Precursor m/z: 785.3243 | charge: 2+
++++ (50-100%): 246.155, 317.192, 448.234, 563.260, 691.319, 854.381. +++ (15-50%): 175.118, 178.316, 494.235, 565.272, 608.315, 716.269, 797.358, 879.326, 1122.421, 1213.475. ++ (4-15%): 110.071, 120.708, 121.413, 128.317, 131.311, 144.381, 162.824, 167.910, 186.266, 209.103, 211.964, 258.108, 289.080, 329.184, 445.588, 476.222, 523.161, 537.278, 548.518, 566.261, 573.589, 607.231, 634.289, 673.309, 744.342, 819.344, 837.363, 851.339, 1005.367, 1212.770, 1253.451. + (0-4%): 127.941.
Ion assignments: 110.071: immonium H; 175.118: y1; 209.103: HA internal; 246.155: y2; 258.108: b3; 317.192: y3; 448.234: y4; 476.222: b5-H2O; 494.235: b5; 523.161: HAC[Trioxidation]Y internal; 537.278: a6; 563.260: y5; 565.272: b6; 607.231: y10++; 673.309: y6-H2O; 691.319: y6; 716.269: b7; 837.363: y7-NH3; 851.339: a8; 854.381: y7; 879.326: b8; 1005.367: y8; 1122.421: b10; 1213.475: y10; 1253.451: b11
Candidate peptides:
  ADAVHAC[Trioxidation]YQDMAAR (0.90)
Chemical formula: C62H96N20O24S2
Calculated monoisotopic mass: 1568.6348 Da
Precursor error: -0.5 ppm
Backbone bonds with an ion: 11 of 13
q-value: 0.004
Order taken from the database: A1-A3

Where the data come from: The study covers Yarrowia lipolytica and Rhodotorula toruloides. Recorded for this sample: strain: IFO0880; material: cells; method: label-free data-dependent acquisition, Orbitrap Fusion Lumos. Enzymatic digestion was performed using trypsin. Fragmentation used: HCD.